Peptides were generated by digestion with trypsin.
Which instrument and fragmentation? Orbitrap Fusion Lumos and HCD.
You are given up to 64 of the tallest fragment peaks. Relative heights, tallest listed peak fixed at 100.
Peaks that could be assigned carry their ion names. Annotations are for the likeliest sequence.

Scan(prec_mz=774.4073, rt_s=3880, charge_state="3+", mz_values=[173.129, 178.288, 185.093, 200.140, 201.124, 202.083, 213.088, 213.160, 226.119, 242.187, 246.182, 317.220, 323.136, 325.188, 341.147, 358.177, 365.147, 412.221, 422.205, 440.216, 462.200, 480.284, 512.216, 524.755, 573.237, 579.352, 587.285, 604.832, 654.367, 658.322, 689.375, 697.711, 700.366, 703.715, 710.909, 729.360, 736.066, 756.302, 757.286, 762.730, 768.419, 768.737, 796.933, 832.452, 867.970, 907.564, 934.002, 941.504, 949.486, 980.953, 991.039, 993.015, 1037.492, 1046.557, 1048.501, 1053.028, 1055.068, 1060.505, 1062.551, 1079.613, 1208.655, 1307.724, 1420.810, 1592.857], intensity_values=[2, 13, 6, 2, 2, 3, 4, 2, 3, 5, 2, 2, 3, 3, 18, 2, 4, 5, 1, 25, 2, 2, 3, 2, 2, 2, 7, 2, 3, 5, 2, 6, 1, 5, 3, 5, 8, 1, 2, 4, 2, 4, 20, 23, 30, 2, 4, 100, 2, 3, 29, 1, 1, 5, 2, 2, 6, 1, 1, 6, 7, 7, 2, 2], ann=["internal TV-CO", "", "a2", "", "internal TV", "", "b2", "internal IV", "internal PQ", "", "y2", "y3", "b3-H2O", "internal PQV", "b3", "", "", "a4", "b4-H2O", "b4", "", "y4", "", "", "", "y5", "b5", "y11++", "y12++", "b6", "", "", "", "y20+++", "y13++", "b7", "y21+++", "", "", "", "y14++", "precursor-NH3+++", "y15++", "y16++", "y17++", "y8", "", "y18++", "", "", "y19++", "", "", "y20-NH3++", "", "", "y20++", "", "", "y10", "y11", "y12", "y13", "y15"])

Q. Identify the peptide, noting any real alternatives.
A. DPQVFAAGDIVEGDKTVVYAVK, probability 0.99